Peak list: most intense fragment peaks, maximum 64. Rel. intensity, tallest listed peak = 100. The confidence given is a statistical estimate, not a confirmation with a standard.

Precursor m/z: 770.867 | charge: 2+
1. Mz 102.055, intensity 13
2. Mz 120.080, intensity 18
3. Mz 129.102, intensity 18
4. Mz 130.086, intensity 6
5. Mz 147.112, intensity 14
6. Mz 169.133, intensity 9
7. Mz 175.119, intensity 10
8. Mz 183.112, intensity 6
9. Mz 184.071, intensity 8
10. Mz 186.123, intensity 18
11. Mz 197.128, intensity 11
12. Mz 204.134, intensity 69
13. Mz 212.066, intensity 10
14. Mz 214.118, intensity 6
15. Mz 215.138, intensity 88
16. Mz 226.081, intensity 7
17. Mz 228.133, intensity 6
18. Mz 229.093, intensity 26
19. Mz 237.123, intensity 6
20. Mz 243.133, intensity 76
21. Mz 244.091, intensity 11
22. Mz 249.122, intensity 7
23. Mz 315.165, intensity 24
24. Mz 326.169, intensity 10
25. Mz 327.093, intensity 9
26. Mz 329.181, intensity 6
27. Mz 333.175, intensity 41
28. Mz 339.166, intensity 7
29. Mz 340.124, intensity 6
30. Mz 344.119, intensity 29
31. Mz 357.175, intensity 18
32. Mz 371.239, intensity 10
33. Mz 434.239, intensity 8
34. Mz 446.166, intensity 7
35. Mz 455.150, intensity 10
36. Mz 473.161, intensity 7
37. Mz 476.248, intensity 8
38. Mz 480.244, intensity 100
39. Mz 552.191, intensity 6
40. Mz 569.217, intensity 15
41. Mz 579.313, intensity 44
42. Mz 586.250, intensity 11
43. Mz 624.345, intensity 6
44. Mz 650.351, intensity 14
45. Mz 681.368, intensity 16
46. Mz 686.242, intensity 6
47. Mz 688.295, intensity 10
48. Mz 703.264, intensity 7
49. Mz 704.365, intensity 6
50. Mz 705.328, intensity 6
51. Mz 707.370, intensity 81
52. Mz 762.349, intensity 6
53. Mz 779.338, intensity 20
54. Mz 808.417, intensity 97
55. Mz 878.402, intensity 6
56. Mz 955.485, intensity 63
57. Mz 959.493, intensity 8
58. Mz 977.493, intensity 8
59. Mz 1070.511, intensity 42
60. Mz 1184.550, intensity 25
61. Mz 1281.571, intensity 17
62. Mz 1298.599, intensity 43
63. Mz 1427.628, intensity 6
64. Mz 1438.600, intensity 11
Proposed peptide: LENNDFTGAVFEGK, 99%
Calculated monoisotopic mass: 1539.7205 Da | Intensity explained: 81% | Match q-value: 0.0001 | Residues the ladder does not order: none
Peak annotations: y(4) (480.244), y(8) (808.417), a(2) (215.138), y(7) (707.370), b(2) (243.133), y(2) (204.134), y(9) (955.485), y(5) (579.313), y(12) (1298.599), y(10) (1070.511), y(3) (333.175), int. NND (344.119), int. NN (229.093), y(11) (1184.550), y(3)-H2O (315.165), y(1)-H2O (129.102), y(2)-H2O (186.123), b(3) (357.175), imm F (120.080), y(12)-NH3 (1281.571), b(5)-NH3 (569.217), y(6) (650.351), y(1) (147.112), imm E (102.055), b(5) (586.250), int. EN (244.091), int. EN-H2O (226.081), b(3)-H2O (339.166), int. ENND (473.161), int. FT (249.122), int. GAV (228.133), a(3) (329.181), y(1)-NH3 (130.086), precursor-NH3++ (762.349), y(13) (1427.628)

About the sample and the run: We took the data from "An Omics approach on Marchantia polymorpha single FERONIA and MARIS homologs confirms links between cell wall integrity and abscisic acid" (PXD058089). The sample was obtained from Marchantia polymorpha. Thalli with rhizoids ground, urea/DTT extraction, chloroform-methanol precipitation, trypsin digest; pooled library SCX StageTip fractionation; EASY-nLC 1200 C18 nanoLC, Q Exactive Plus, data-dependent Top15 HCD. The sample: run type: fraction series; material: thallus with rhizoids; pooled conditions: Tak-1, Tak-2, Mpfer-1, Mpmri-1; extract: strong cation exchange fractionation; fraction: SCX fraction 5. Proteins were cut into peptides with trypsin. Run on Q Exactive Plus, fragmented with HCD.